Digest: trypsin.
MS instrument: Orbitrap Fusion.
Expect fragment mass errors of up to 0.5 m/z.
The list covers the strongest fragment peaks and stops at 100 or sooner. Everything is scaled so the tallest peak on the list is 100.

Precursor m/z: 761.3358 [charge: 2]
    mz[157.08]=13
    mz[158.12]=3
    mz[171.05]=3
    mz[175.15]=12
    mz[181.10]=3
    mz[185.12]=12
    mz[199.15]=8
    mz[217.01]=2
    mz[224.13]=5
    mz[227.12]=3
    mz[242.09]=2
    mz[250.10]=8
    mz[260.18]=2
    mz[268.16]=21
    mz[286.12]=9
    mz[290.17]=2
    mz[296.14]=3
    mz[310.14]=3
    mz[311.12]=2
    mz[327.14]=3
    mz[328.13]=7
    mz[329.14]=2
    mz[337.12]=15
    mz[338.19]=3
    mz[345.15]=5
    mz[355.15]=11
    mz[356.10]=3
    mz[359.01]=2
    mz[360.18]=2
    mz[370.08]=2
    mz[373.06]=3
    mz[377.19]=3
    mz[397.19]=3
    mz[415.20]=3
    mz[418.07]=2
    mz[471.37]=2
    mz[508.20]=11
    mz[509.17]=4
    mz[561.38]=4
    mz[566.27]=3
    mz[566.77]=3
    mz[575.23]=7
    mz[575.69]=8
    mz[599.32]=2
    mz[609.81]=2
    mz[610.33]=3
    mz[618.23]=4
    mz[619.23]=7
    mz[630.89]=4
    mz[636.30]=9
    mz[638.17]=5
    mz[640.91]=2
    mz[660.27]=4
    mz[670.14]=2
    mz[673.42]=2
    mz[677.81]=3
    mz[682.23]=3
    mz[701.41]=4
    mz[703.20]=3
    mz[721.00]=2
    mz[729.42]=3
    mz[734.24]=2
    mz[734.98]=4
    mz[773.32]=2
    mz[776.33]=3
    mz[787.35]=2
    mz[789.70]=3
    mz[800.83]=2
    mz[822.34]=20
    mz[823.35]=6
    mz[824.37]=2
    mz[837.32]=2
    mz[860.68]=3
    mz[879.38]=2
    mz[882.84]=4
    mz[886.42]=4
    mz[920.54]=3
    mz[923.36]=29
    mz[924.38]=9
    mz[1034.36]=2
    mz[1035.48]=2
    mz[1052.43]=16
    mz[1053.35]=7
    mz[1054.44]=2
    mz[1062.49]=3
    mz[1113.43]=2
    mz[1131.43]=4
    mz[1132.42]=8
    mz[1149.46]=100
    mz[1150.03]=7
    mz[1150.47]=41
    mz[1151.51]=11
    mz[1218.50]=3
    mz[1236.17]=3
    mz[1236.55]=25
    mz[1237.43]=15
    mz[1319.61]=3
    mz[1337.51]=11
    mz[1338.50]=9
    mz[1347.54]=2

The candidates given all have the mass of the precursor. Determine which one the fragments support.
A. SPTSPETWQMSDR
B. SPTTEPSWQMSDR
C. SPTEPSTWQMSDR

SPTSPETWQMSDR, option A.

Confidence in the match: 0.99
Annotation: y1 = 175.15, y2 = 290.17, y3 = 377.19, y4 = 508.20, y5 = 636.30, y6 = 822.34, y7 = 923.36, y8 = 1052.43, y9 = 1149.46, y9++ = 575.69, y10 = 1236.55, y11 = 1337.51, b2 = 185.12, b3 = 286.12, b4 = 373.06, b6 = 599.32, b8 = 886.42, b12 = 1347.54, y3-NH3 = 360.18, y5-H2O = 618.23, y8-H2O = 1034.36, y9-H2O = 1131.43, y9-NH3 = 1132.42, y10-H2O = 1218.50, b3-H2O = 268.16, b4-H2O = 355.15, b7-H2O = 682.23, a4 = 345.15, a2 or y1-H2O = 157.08, b4-H2O iso1 = 356.10, y4 iso1 = 509.17, y6 iso1 = 823.35, y7 iso1 = 924.38, y8 iso1 = 1053.35, y10 iso1 = 1237.43, y11 iso1 = 1338.50